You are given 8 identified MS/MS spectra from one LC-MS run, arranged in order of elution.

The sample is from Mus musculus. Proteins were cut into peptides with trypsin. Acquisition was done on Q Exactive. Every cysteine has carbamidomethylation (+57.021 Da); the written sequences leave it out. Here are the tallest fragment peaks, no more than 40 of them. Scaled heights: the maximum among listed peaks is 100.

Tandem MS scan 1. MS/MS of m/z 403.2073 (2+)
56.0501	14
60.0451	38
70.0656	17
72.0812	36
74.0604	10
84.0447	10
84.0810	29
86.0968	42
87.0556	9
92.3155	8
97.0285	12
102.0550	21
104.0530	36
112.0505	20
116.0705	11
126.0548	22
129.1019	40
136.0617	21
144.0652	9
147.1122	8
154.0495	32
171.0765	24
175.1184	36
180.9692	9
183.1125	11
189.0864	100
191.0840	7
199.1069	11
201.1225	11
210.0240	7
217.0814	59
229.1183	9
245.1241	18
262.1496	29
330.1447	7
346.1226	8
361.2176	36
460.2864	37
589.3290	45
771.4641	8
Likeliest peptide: SEEVVSR, 98%
Modifications: none
Precursor mass error: +2.9 ppm
Source protein: Prelamin-A/C (Lmna, P48678)
Organism: Mus musculus
Observed mass: 804.400 Da
Peak labels: 60.0451 = a1 | 72.0812 = Imm-V | 84.0447 = Imm-E-H2O | 102.0550 = Imm-E | 175.1184 = y1 | 189.0864 = a2 | 201.1225 = int. EV-CO | 217.0814 = b2 | 229.1183 = int. EV | 245.1241 = y2-NH3 | 262.1496 = y2 | 346.1226 = b3 | 361.2176 = y3 | 460.2864 = y4 | 589.3290 = y5

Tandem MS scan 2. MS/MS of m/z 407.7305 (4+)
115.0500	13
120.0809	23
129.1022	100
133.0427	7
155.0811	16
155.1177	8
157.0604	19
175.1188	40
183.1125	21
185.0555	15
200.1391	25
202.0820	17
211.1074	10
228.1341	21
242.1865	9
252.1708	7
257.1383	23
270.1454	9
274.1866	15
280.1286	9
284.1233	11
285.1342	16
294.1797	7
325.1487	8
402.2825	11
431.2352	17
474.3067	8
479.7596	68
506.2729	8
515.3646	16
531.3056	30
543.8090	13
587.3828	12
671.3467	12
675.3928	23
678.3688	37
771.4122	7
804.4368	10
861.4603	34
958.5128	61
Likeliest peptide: SNLNLKPGECLKVR, 99%
Modifications: only the fixed ones
Precursor mass error: +3.3 ppm
Source protein: Galectin-1 (Lgals1, P16045)
Organism: Mus musculus
Observed mass: 1626.893 Da
Peak labels: 133.0427 = Imm-C(cam) | 155.0811 = int. PG | 175.1188 = y1 | 185.0555 = b2-NH3 | 200.1391 = int. NL-CO | 202.0820 = b2 | 228.1341 = int. NL | 242.1865 = int. LK | 274.1866 = y2 | 284.1233 = int. PGE | 402.2825 = y3 | 431.2352 = y7^2+ | 479.7596 = y8^2+ | 515.3646 = y4 | 543.8090 = y9^2+ | 675.3928 = y5 | 804.4368 = y6 | 861.4603 = y7 | 958.5128 = y8

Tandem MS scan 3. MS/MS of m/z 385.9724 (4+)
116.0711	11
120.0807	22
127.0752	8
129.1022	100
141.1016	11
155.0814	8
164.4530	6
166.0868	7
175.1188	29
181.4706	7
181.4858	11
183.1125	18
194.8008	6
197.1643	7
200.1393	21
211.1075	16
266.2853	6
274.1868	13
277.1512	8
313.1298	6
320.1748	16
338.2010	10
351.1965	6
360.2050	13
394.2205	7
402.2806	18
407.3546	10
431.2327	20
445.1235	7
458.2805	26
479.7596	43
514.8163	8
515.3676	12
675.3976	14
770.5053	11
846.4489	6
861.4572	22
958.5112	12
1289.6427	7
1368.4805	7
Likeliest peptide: NLNLKPGECLKVR, 99%
Modifications: only the fixed ones
Precursor mass error: +3.2 ppm
Source protein: Galectin-1 (Lgals1, P16045)
Organism: Mus musculus
Observed mass: 1539.860 Da
Peak labels: 155.0814 = int. PG | 175.1188 = y1 | 200.1393 = a2 | 211.1075 = b2-NH3 | 274.1868 = y2 | 320.1748 = y8^3+ | 338.2010 = y5^2+ | 402.2806 = y3 | 431.2327 = y7^2+ | 479.7596 = y8^2+ | 515.3676 = y4 | 675.3976 = y5 | 861.4572 = y7 | 958.5112 = y8

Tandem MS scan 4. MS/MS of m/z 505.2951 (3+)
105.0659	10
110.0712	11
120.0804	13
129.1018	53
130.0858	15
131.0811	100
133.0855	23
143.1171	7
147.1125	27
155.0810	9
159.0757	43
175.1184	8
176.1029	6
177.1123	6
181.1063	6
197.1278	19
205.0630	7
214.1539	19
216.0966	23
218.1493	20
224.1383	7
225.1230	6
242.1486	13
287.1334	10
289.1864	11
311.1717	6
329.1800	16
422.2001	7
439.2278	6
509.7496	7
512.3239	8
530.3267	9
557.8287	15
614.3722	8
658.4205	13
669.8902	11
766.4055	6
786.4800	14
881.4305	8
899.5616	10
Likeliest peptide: SAQLSQLQKQLAAK, 99%
Modifications: none
Precursor mass error: +0.7 ppm
Source protein: Prelamin-A/C (Lmna, P48678)
Organism: Mus musculus
Observed mass: 1512.863 Da
Peak labels: 129.1018 = y1-H2O | 130.0858 = y1-NH3 | 131.0811 = a2 | 147.1125 = y1 | 159.0757 = b2 | 214.1539 = int. QL-CO | 216.0966 = int. SQ | 218.1493 = y2 | 242.1486 = int. QL | 287.1334 = b3 | 289.1864 = y3 | 311.1717 = int. QLS-H2O | 329.1800 = int. QLS | 530.3267 = y5 | 557.8287 = y10^2+ | 614.3722 = y11^2+ | 658.4205 = y6 | 669.8902 = y12-NH3^2+ | 786.4800 = y7 | 899.5616 = y8

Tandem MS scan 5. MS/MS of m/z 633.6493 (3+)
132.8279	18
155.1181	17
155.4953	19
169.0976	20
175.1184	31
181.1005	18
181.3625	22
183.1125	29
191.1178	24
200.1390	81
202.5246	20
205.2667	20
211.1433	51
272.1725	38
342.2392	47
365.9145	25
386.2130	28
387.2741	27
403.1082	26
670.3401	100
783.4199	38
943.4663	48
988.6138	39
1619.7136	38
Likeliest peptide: NLGKDSNNLCLHFNPR, 90%
Modifications: only the fixed ones
Precursor mass error: +2.3 ppm
Source protein: Galectin-1 (Lgals1, P16045)
Organism: Mus musculus
Observed mass: 1897.926 Da
Peak labels: 175.1184 = y1 | 200.1390 = a2 | 272.1725 = y2 | 386.2130 = y3 | 670.3401 = y5 | 783.4199 = y6 | 943.4663 = y7

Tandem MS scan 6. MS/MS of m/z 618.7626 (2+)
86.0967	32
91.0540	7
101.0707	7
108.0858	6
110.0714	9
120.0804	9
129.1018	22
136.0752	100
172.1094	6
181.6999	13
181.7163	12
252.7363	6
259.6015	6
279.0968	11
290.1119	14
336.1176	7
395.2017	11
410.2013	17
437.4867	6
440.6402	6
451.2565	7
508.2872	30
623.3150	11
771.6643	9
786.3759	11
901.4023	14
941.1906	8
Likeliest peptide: DGYDYDGYRL, 90%
Modifications: none
Precursor mass error: +0.9 ppm
Source protein: Serine/arginine-rich splicing factor 1 (Srsf1, Q6PDM2)
Organism: Mus musculus
Observed mass: 1235.511 Da
Peak labels: 86.0967 = Imm-L/I | 136.0752 = Imm-Y | 279.0968 = int. YD | 336.1176 = b3 | 508.2872 = y4 | 623.3150 = y5 | 786.3759 = y6 | 901.4023 = y7

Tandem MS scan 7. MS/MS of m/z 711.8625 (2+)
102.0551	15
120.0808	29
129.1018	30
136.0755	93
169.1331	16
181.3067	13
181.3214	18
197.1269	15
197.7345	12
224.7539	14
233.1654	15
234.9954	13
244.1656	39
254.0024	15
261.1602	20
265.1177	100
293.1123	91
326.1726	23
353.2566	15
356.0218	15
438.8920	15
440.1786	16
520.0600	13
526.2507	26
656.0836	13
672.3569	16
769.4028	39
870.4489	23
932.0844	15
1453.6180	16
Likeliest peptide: YEFLTPVEEAPK, 99%
Modifications: none
Precursor mass error: +1.8 ppm
Source protein: Rho GDP-dissociation inhibitor 2 (Arhgdib, Q61599)
Organism: Mus musculus
Observed mass: 1421.710 Da
Peak labels: 102.0551 = Imm-E | 120.0808 = Imm-F | 129.1018 = y1-H2O | 136.0755 = Imm-Y | 169.1331 = int. PV-CO | 197.1269 = int. PV | 233.1654 = int. FL-CO | 244.1656 = y2 | 261.1602 = int. FL | 265.1177 = a2 | 293.1123 = b2 | 440.1786 = b3 | 526.2507 = int. PVEEA | 672.3569 = y6 | 769.4028 = y7 | 870.4489 = y8

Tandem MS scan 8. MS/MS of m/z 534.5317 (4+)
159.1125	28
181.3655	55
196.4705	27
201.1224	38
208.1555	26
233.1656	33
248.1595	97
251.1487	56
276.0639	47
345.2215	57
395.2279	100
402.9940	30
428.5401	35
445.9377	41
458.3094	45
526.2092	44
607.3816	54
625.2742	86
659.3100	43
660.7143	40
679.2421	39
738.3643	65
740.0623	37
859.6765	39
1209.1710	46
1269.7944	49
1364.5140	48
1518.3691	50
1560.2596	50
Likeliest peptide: CDIHVLKQDGQFSVLFTK, 90%
Modifications: only the fixed ones
Precursor mass error: +4.5 ppm
Source protein: Alpha-2-HS-glycoprotein (AHSG, P12763)
Organism: Bos taurus
Observed mass: 2134.098 Da
Peak labels: 248.1595 = y2 | 276.0639 = b2 | 395.2279 = y3 | 526.2092 = b4 | 607.3816 = y5 | 625.2742 = b5 | 738.3643 = b6